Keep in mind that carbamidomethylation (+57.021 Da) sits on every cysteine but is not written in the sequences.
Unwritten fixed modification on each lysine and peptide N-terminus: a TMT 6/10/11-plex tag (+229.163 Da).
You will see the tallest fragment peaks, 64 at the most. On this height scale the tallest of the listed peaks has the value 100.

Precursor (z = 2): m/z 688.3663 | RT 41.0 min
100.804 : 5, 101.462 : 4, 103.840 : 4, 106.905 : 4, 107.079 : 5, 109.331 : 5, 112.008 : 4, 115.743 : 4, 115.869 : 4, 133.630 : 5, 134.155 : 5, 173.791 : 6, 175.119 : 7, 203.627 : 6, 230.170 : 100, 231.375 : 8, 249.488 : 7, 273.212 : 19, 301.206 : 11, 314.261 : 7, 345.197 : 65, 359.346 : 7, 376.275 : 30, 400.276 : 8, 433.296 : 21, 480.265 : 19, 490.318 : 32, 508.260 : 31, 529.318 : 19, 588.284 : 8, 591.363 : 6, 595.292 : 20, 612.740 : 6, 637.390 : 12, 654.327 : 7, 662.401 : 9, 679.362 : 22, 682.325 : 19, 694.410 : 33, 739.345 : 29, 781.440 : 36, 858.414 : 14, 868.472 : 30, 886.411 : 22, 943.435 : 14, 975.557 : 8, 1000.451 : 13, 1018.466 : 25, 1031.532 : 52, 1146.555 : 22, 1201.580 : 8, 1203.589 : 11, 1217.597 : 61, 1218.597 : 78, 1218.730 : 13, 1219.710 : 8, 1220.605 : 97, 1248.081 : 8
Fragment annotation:
| m/z | ion |
|---|---|
| 376.275 | y1 +K |
| 433.296 | y2 +G |
| 490.318 | y3 +G |
| 637.390 | y4 +F |
| 694.410 | y5 +G |
| 781.440 | y6 +S |
| 868.472 | y7 +S |
| 1031.532 | y8 +Y |
| 345.197 | b1 +D |
| 508.260 | b2 +Y |
| 595.292 | b3 +S |
| 682.325 | b4 +S |
| 739.345 | b5 +G |
| 886.411 | b6 +F |
| 943.435 | b7 +G |
| 1000.451 | b8 +G |
| 480.265 | a2 |
| 654.327 | a4 |
| 858.414 | a6 |
| 679.362 | parent-H2O++ |
| 230.170 | cleaved tag |
First choice: DYSSGFGGK (99%)
PTMs: only the fixed ones | Calculated monoisotopic mass: 1374.7185 Da | Share of listed intensity explained: 54% | Precursor neutral mass: 1374.718 Da

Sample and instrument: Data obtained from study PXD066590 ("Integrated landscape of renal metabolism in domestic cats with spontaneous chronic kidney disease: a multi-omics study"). The specimen is from Felis catus. Experimental condition: material: kidney medulla. Peptides were generated by digestion with trypsin. Spectra from Orbitrap Fusion Lumos.